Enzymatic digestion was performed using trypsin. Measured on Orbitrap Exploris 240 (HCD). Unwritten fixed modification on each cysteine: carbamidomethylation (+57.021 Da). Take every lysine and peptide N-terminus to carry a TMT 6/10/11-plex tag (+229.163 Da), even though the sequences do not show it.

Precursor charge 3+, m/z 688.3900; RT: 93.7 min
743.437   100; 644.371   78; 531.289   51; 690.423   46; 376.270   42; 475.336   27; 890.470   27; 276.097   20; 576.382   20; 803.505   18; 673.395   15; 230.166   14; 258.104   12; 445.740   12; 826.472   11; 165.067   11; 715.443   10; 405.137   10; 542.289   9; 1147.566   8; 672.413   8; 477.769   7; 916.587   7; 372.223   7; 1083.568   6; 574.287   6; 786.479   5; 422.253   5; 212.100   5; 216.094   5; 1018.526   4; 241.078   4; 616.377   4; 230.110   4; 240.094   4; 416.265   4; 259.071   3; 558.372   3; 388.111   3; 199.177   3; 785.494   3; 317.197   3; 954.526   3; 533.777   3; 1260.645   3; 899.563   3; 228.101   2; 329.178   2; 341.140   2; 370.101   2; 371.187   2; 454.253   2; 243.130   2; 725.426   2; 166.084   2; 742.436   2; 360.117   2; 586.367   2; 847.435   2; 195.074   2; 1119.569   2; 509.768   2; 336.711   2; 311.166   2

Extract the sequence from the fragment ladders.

The neutral mass is 2062.148 Da for the 3+ precursor at m/z 688.3900.

y series, read from the C-terminus, beginning at water plus a proton (19.018):
y1 376.270: +357.252 = K(+229.16)
y2 475.336: +99.066 = V
y3 576.382: +101.046 = T
y4 690.423: +114.041 = N
y5 803.505: +113.082 = L/I
y6 916.587: +113.082 = L/I
How far from the last y ion to MH+? 1146.57 = an unassigned stretch

b series, N-terminal residue first, counted from a proton (1.007):
b1 317.197: +316.190 = S with the terminal +229.16
b2 416.265: +99.068 = V
b3 531.289: +115.024 = D
b4 644.371: +113.082 = L/I
b5 743.437: +99.066 = V
b6 890.470: +147.033 = M(+15.99)
b7 1018.526: +128.056 = Q
b8 1147.566: +129.040 = E
b9 1260.645: +113.079 = L/I

Match = SVDLVM(ox)QELINTVK, mass (calc.) = 2062.175 Da. The mass differences alone cannot distinguish L from I.

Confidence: 0.99
Annotation:
216.094 → NT internal
230.110 → QE-CO internal
230.166 → cleaved tag
240.094 → QE-H2O internal
243.130 → EL internal
258.104 → QE internal
276.097 → M(ox)Q internal
311.166 → INT-H2O internal
317.197 → b1
329.178 → INT internal
336.711 → y4-H2O++
371.187 → QEL internal
376.270 → y1
405.137 → M(ox)QE internal
416.265 → b2
475.336 → y2
531.289 → b3
558.372 → y3-H2O
576.382 → y3
616.377 → a4
644.371 → b4
672.413 → y4-H2O
673.395 → y4-NH3
690.423 → y4
715.443 → a5
725.426 → b5-H2O
743.437 → b5
785.494 → y5-H2O
786.479 → y5-NH3
803.505 → y5
826.472 → b6-CH4SO
890.470 → b6
899.563 → y6-NH3
916.587 → y6
954.526 → b7-CH4SO
1018.526 → b7
1083.568 → b8-CH4SO
1119.569 → a8
1147.566 → b8
1260.645 → b9